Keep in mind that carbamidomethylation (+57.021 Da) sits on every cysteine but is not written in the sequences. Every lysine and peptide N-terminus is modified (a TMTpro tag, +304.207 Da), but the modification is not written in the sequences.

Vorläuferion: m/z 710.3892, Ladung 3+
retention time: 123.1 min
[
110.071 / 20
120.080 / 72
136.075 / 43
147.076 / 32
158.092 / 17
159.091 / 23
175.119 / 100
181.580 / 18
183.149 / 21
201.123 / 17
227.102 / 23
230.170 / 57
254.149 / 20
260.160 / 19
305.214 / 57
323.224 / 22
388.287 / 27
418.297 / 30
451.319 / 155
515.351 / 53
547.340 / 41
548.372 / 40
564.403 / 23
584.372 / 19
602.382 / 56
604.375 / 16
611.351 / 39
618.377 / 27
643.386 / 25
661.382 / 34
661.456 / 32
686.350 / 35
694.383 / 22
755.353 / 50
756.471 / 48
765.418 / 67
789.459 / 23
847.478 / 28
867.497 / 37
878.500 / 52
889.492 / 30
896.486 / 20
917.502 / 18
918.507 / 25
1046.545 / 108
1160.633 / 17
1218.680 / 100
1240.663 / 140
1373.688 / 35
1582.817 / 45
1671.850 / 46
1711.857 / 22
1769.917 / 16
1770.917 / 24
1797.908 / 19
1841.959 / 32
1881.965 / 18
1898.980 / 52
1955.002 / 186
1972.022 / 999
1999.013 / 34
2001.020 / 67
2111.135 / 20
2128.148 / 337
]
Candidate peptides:
1) LENIDSFVELGQVALR with a sodium ion in place of a proton (+21.982 Da) (unlocalised), 0.90
Source protein: Nicastrin (Ncstn, P57716); Location: 355-370; Neutral mass: 2128.146 Da
Assignments: 120.080 imm. F, 158.092 y_1-NH3, 175.119 y_1, 305.214 cleaved tag, 418.297 b_1, 547.340 b_2, 643.386 y_6, 661.382 b_3, 756.471 y_7, 867.497 y_8-H2O, 1218.680 y_11, 1373.688 b_9, 1582.817 y_14, 1671.850 b_12, 1711.857 y_15, 1770.917 b_13, 1841.959 b_14

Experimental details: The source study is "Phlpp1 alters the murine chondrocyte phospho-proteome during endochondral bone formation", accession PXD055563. The specimen is from Mus musculus. Cell lysis in SDS/TEAB, S-trap trypsin digestion, TMTpro labelling, basic pH fractionation into 12 concatenated fractions; part analysed as total proteome, rest Fe-NTA phosphopeptide enriched; nanoLC C18 120 min gradient, Orbitrap Eclipse DDA. Experimental condition: material: chondrocytes; extract: total protein (unenriched); fraction: 07. Proteolytic enzyme: trypsin.